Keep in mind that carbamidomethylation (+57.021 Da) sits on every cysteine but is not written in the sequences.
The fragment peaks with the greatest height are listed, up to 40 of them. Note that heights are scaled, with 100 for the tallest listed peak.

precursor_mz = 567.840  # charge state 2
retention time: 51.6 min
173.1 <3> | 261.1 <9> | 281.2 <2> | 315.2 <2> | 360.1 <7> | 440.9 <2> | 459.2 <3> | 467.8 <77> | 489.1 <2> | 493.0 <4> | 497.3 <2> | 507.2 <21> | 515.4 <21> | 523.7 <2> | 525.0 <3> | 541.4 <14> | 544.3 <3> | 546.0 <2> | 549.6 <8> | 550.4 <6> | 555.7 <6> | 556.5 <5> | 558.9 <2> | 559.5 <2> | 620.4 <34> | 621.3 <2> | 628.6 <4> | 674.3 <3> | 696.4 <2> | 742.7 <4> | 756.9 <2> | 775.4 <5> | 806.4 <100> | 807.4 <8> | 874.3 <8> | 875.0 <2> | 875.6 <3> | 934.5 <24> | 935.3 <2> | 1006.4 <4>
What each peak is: {"y7": 806.4, "y8++": 467.8, "y6": 620.4, "y8": 934.5, "y5": 507.2, "b4": 515.4, "y3": 261.1, "y7 13C": 807.4, "y4": 360.1, "b6": 775.4, "a2": 173.1, "b4-H2O": 497.3, "y6 13C": 621.3}
Peptide: SLKWIFVGGK
Reliability: 99%
Other possibilities: none found
Elemental formula: C56H87N13O12
Calculated monoisotopic mass: 1133.6597 Da
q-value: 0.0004
Protein match: ATPase GET3 (GET3, O43681)
Position in protein: 36-45
Protein's organism: Homo sapiens

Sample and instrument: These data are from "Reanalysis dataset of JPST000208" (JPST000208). This sample is of Homo sapiens origin. Recorded for this sample: material: cultured cells; health: colorectal cancer; mixed cell lines: SW480 (non-metastatic) and SW620 (metastatic). Cleavage enzyme: trypsin. The peptides were measured on LTQ Orbitrap Velos. Fragments were measured at unit resolution, so match them within 0.5 m/z.